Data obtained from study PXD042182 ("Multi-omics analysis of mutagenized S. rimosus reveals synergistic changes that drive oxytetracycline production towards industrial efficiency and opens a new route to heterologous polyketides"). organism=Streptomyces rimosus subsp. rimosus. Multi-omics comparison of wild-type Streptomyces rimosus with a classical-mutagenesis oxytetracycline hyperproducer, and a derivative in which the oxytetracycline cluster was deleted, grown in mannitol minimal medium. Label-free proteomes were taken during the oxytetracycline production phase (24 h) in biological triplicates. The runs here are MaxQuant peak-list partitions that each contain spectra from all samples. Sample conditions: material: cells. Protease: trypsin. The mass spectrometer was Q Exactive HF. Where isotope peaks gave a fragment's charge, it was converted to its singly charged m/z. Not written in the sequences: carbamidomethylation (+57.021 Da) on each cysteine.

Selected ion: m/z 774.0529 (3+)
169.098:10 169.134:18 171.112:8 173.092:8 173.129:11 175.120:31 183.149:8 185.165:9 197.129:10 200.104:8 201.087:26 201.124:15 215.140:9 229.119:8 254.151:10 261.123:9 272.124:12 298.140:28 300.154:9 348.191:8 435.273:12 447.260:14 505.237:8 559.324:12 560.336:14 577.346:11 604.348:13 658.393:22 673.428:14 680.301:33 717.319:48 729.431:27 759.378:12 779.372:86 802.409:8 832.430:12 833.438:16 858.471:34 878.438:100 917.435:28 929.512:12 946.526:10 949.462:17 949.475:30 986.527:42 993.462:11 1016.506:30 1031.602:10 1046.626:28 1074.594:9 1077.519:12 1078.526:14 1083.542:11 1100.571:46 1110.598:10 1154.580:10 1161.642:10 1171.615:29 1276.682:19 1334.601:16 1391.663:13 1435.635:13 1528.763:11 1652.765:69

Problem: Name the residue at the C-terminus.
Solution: Arginine (R)

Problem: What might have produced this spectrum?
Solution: HAQDIDVVAEAANGAEAVELAAR, 0.99

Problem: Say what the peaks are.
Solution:
m/z 171.11: int(VA)
m/z 173.09: int(AE-CO)
m/z 175.12: y1
m/z 200.10: int(AQ)
m/z 201.09: int(AE)
m/z 201.12: int(DI-CO)
m/z 229.12: int(DI)
m/z 272.12: int(AEA)
m/z 300.15: int(VAE)
m/z 559.32: y5
m/z 658.39: y6
m/z 680.30: b6
m/z 729.43: y7
m/z 779.37: b7
m/z 858.47: y8
m/z 878.44: b8
m/z 929.51: y9
m/z 949.48: b9
m/z 986.53: y10
m/z 1078.53: b10
m/z 1083.54: y11-NH3
m/z 1100.57: y11
m/z 1154.58: y12-NH3
m/z 1171.62: y12
m/z 1391.66: b14

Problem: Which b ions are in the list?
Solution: b6, b7, b8, b9, b10 and b14.

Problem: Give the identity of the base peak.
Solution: The peak at m/z 878.438 belongs to b8, i.e. the first 8 residues (HAQDIDVV), charge 1+.